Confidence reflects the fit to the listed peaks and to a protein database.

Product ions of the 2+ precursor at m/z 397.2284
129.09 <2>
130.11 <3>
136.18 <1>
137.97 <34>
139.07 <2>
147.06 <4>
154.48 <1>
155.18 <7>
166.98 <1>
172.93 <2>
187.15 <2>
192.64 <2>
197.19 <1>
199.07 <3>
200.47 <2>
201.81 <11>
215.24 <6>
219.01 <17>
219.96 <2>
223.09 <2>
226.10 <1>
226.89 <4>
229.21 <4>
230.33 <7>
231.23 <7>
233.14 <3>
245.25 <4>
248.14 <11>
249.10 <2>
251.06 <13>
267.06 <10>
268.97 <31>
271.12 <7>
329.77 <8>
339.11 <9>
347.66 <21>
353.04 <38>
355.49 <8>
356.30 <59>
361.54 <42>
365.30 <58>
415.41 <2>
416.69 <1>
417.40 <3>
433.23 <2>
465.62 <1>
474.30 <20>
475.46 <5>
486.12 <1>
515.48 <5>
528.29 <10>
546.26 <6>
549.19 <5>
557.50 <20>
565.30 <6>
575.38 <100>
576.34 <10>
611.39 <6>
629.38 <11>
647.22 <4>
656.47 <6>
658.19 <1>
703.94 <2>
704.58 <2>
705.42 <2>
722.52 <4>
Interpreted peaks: 130.11 y1-NH3, 147.06 y1, 219.01 b2, 248.14 y2, 361.54 y6++, 433.23 b4, 474.30 y4, 475.46 y4 13C, 528.29 b5-H2O, 546.26 b5, 575.38 y5, 576.34 y5 13C, 629.38 b6-H2O, 647.22 b6, 722.52 y6
Suggested sequence: AM[Oxidation]TLLTK
Posterior probability: 99%
Alternatives: nothing close
Mods: oxidation on M2
Calculated mass: 792.4415 Da
Error: +0.9 ppm
Matched intensity: 36%
Backbone bonds with an ion: 6 of 6
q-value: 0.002
From protein: Surfactin synthase subunit 1 (srfAA, P27206)
Protein positions: 1009-1015

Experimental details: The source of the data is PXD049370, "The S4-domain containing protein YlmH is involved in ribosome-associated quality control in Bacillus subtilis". Source species: Bacillus subtilis subsp. subtilis str. 168. The sample: strain: 168; material: cells; medium: LB; extract: anti-FLAG affinity pull-down, in-gel tryptic digest. The digestion used trypsin. Spectra from Q Exactive Plus. Fragments were measured at unit resolution, so match them within 0.5 m/z.